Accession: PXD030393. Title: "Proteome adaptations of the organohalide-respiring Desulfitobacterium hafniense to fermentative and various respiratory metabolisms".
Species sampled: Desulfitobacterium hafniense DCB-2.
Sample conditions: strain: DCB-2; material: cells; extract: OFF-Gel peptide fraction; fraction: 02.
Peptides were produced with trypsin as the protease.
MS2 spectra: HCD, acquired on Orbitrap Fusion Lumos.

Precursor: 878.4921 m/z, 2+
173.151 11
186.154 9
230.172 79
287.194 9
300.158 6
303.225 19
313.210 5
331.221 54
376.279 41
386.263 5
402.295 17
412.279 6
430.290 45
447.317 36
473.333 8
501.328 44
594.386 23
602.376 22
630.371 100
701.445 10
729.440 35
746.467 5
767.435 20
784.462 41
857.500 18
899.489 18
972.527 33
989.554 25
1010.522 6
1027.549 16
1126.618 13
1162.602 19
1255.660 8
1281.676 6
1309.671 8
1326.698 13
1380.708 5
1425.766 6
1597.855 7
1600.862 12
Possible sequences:
- [+229.1629]-TVAEVQDW[+3.9949]FAK[+229.1629] (confidence 90%)
Modifications: a TMT 6/10/11-plex tag on the N-terminus, oxidation to kynurenine on W8 and a TMT 6/10/11-plex tag on K11
Calculated mass: 1754.9609 Da
Error: +5.0 ppm
Protein: Peptidoglycan-binding LysM (Dhaf_2242, B8FSR2)
Location: 255-265
Protein's organism: Desulfitobacterium hafniense
Observed mass: 1754.970 Da
Interpreted peaks: 230.172 intact tag; 300.158 VAE internal; 303.225 a1; 331.221 b1; 376.279 y1; 402.295 a2; 412.279 b2-H2O; 430.290 b2; 447.317 y2; 473.333 a3; 501.328 b3; 594.386 y3; 602.376 a4; 630.371 b4; 701.445 a5; 729.440 b5; 767.435 y4-NH3; 784.462 y4; 857.500 b6; 899.489 y5; 972.527 b7; 1010.522 y6-NH3; 1027.549 y6; 1126.618 y7; 1162.602 b8; 1255.660 y8; 1281.676 a9; 1309.671 b9; 1326.698 y9; 1380.708 b10; 1425.766 y10